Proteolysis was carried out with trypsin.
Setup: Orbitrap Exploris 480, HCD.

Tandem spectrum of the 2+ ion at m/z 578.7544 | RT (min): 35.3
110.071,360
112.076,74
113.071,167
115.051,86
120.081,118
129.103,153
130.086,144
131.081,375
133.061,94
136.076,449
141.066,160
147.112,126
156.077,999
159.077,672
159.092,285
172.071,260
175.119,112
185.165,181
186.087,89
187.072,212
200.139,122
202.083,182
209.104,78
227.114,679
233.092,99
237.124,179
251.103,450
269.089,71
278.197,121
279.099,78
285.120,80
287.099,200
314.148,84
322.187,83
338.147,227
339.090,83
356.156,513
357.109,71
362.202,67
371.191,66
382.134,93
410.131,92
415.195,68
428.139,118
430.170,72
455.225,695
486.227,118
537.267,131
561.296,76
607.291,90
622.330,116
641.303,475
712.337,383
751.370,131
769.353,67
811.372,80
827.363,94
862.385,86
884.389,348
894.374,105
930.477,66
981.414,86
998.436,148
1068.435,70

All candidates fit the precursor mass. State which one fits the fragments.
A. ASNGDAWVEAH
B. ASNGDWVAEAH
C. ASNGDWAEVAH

Answer: A
Compare the matched b and y ions: 10 for A, 8 for B and 8 for C.

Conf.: very high
Matched peaks: 156.077 -> y1 | 455.225 -> y4 | 227.114 -> y2 | 159.077 -> b2 | 356.156 -> y3 | 641.303 -> y5 | 712.337 -> y6 | 131.081 -> a2 | 110.071 -> imm(H) | 884.389 -> y8 | 159.092 -> imm(W) | 172.071 -> int. NG | 338.147 -> y3-H2O | 187.072 -> int. DA | 287.099 -> int. NGD | 202.083 -> int. SN | 141.066 -> b2-H2O | 998.436 -> y9 | 428.139 -> b5-NH3 | 827.363 -> y7 | 981.414 -> y9-NH3 | 209.104 -> y2-H2O | 430.170 -> int. GDAW | 1068.435 -> y10-NH3 | 415.195 -> int. WVE